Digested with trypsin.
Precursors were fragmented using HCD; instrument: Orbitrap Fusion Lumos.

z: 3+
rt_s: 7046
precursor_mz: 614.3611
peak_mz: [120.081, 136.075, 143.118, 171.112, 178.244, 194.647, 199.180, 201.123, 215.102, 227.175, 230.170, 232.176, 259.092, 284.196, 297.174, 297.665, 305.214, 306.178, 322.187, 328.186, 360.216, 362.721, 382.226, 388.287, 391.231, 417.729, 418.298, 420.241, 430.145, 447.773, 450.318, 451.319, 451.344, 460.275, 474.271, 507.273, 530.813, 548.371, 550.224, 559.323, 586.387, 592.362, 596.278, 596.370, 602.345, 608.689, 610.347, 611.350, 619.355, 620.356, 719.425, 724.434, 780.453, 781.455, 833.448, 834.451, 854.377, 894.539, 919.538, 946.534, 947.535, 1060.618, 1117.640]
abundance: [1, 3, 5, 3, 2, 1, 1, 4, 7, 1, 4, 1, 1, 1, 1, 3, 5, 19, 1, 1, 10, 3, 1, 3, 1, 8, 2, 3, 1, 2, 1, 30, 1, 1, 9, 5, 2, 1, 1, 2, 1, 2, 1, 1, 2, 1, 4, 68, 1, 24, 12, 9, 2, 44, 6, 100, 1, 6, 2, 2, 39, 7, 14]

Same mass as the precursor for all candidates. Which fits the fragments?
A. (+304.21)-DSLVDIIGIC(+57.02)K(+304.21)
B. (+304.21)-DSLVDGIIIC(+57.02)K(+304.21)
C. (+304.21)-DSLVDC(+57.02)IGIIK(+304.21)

(+304.21)-DSLVDIIGIC(+57.02)K(+304.21), choice A. The counts of b and y ions that match are 17 for A, 11 for B and 6 for C.

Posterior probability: 99%
Assigned peaks: 143.118 (internal IG-28) | 171.112 (internal IG) | 199.180 (internal II-28) | 201.123 (internal SL) | 215.102 (internal VD) | 227.175 (internal II) | 284.196 (internal IIG) | 297.665 (y2-17^2+) | 305.214 (tag ion) | 306.178 (y2^2+) | 328.186 (internal LVD) | 362.721 (y3^2+) | 391.231 (y4^2+) | 420.241 (b1) | 447.773 (y5^2+) | 451.319 (y1) | 507.273 (b2) | 592.362 (a3) | 602.345 (b3-18) | 608.689 (prec-17^3+) | 611.350 (y2) | 620.356 (b3) | 719.425 (b4) | 724.434 (y3) | 781.455 (y4) | 834.451 (b5) | 894.539 (y5) | 919.538 (a6) | 947.535 (b6) | 1060.618 (b7) | 1117.640 (b8)